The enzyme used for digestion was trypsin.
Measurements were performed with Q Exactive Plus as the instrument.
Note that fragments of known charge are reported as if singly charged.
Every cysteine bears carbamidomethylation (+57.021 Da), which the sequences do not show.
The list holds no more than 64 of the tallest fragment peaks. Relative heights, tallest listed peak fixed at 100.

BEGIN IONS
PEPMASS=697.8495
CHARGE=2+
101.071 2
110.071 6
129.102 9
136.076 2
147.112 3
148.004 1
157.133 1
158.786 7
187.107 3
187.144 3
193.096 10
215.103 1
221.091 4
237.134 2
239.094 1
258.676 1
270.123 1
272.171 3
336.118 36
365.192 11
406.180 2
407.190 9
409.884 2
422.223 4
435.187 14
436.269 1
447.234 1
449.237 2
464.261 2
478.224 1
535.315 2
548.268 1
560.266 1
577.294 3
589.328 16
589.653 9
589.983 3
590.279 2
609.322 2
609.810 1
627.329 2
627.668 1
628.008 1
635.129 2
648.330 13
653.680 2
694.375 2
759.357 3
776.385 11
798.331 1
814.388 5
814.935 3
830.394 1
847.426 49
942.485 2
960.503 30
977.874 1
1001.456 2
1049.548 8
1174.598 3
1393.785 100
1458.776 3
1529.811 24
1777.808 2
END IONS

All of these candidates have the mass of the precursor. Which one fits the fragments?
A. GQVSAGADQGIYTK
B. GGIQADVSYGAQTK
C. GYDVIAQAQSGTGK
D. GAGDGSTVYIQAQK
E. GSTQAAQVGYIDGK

Chosen: C (GYDVIAQAQSGTGK).

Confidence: very high
Peaks accounted for:
* 101.071 = immonium Q
* 129.102 = y1-H2O
* 136.076 = immonium Y
* 147.112 = y1
* 187.107 = y2-NH3
* 193.096 = a2
* 215.103 = int(DV)
* 221.091 = b2
* 336.118 = b3
* 407.190 = a4
* 435.187 = b4
* 449.237 = y5
* 548.268 = b5
* 560.266 = y6-NH3
* 577.294 = y6
* 648.330 = y7
* 759.357 = y8-NH3
* 776.385 = y8
* 830.394 = y9-NH3
* 847.426 = y9
* 942.485 = y10-H2O
* 960.503 = y10
* 1174.598 = y12